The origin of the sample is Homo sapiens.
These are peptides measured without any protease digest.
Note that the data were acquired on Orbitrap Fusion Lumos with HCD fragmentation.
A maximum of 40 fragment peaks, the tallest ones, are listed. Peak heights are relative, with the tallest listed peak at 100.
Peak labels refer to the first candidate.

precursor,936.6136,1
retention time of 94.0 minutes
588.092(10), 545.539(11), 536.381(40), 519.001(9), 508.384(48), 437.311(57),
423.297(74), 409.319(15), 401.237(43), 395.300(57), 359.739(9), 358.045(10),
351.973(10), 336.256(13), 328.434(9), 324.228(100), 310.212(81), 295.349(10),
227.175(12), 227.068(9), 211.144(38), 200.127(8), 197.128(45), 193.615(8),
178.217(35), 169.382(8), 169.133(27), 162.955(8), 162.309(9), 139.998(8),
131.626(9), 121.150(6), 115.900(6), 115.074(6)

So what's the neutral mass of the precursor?
935.606 Da, the result of (m/z minus 1.00728) times 1.

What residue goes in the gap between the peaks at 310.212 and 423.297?
The gap comes to 113.085. The residue that fits is leucine or isoleucine (L/I), residue mass 113.084.

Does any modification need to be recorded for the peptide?
None to report.

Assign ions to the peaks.
a2 = 169.133, b2 = 197.128, b3 = 310.212, internal PLI = 324.228, a4 = 395.300, y4 = 401.237, b4 = 423.297, internal PLII = 437.311, a5 = 508.384, b5 = 536.381

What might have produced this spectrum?
VPLIIPVSV 0.98

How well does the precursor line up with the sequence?
Theoretical m/z = 936.6128, thus error = +0.8 ppm.

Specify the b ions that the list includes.
b2, b3, b4 and b5.